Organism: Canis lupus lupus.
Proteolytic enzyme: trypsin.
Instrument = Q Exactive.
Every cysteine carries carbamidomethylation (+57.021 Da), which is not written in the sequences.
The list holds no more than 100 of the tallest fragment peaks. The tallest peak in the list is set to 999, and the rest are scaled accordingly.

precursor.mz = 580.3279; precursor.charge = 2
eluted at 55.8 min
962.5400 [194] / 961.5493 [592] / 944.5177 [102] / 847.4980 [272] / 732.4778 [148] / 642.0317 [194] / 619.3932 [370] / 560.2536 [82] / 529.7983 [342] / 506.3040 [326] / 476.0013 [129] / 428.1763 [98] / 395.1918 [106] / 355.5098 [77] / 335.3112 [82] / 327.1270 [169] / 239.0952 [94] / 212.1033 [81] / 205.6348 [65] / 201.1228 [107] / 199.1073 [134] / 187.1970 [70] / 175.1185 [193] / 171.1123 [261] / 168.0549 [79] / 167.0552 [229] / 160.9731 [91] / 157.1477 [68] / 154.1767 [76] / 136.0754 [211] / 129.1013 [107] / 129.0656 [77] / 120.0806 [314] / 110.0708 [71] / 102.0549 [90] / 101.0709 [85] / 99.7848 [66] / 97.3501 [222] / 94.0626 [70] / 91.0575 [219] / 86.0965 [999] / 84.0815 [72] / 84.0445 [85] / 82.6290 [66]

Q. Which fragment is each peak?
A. 175.1185: y(1), 506.3040: y(4), 619.3932: y(5), 732.4778: y(6), 847.4980: y(7), 961.5493: y(8), 529.7983: y(9)^2, 199.1073: b(2), 428.1763: b(4), 944.5177: y(8)-NH3, 171.1123: a(2), 212.1033: PN internal, 327.1270: PND internal, 86.0965: immonium L/I, 120.0806: immonium F

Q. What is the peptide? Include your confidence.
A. TPNDLLALFR, 99%